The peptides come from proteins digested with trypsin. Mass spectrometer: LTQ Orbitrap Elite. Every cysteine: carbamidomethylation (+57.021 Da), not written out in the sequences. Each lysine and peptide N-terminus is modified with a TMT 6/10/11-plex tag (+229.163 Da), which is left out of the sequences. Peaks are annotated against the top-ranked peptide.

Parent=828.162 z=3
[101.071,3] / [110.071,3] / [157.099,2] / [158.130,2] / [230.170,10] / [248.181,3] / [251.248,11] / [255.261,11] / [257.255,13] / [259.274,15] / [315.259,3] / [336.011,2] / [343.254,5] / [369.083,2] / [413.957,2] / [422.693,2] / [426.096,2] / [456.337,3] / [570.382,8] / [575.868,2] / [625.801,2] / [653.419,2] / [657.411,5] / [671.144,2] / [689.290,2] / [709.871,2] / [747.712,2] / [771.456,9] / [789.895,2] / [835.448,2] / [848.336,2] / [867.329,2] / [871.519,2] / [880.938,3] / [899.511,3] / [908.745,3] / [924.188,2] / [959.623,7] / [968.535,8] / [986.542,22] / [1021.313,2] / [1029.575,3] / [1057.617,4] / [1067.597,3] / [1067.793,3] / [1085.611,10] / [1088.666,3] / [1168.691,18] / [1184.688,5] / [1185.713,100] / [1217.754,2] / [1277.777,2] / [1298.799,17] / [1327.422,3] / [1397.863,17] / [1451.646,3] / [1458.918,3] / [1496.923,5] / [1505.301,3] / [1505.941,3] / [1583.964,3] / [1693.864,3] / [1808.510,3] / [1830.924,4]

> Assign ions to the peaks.
m/z 101.071: imm(Q)
m/z 230.170: intact tag
m/z 315.259: a1
m/z 343.254: b1
m/z 456.337: b2
m/z 570.382: b3
m/z 657.411: b4
m/z 771.456: b5
m/z 871.519: a6
m/z 899.511: b6
m/z 959.623: y7
m/z 968.535: b7-H2O
m/z 986.542: b7
m/z 1057.617: a8
m/z 1067.597: b8-H2O
m/z 1085.611: b8
m/z 1088.666: y8
m/z 1168.691: y9-NH3
m/z 1184.688: b9
m/z 1185.713: y9
m/z 1298.799: y10
m/z 1397.863: y11
m/z 1496.923: y12
m/z 1583.964: y13

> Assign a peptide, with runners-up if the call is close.
  ILNSNQSVVIPEGLTGKVR: 99%